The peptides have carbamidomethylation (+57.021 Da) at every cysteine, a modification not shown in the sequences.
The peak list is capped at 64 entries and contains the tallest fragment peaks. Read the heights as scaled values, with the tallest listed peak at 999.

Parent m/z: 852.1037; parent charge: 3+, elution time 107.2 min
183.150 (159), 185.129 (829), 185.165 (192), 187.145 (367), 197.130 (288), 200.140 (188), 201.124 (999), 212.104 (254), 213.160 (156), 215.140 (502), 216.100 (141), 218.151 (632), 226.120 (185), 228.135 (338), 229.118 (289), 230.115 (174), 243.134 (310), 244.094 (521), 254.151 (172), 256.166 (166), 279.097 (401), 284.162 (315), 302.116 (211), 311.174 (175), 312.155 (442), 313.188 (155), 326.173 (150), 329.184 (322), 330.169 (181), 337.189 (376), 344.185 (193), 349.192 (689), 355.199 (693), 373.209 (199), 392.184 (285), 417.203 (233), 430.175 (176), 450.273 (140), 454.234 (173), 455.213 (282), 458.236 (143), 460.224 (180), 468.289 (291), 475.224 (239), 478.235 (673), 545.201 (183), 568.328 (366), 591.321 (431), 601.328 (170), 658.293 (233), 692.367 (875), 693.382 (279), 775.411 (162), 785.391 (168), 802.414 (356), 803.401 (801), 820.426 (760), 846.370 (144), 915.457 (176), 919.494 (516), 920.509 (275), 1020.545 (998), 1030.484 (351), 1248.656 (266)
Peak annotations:
218.151	y2 +AK
349.192	y3 +M
478.235	y4 +E
591.321	y5 +L
692.367	y6 +T
820.426	y7 +Q
919.494	y8 +V
1020.545	y9 +T
1248.656	y11 +DI
185.129	b2 +AI
373.209	b4 +ST
601.328	b6 +ID
915.457	b8 +QW
1030.484	b9 +D
200.140	y2-H2O
201.124	y2-NH3
460.224	y4-H2O
802.414	y7-H2O
803.401	y7-NH3
254.151	b3-H2O
355.199	b4-H2O
187.145	internal TI-CO
197.130	internal TI-H2O
212.104	internal QT-H2O
215.140	internal TI
216.100	internal DQ-CO
228.135	internal VQ
229.118	internal ID
230.115	internal QT
243.134	internal LE
244.094	internal DQ
279.097	internal YD
302.116	internal WD
311.174	internal TVQ-H2O
312.155	internal TID-H2O
326.173	internal TLE-H2O
329.184	internal TVQ
330.169	internal TID
344.185	internal TLE
392.184	internal DLY
417.203	internal STID
430.175	internal DQW
475.224	internal TLEM
545.201	internal DQWD
Assignment: AISTIDQWDLYDITVQTLEMAK
Match confidence: near certain
Modified residues: none
Chemical formula: C114H180N26O38S
Calculated mass: 2553.2673 Da
Precursor mass error: +8.6 ppm
Backbone bonds with an ion: 14 of 21
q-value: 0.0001
Species: Kuenenia stuttgartiensis
Precursor neutral mass: 2553.289 Da
Order not shown by the fragments: A1-I2, S3-T4, I5-D6, Q7-W8, L10-Y11, D12-I13, A21-K22

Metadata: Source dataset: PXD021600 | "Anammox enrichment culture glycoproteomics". Species in the dataset: Candidatus Kuenenia stuttgartensis and Candidatus Brocadia sapporoensis. Experimental condition: material: enrichment culture biomass. For digestion, trypsin was used. Acquired on Q Exactive with HCD.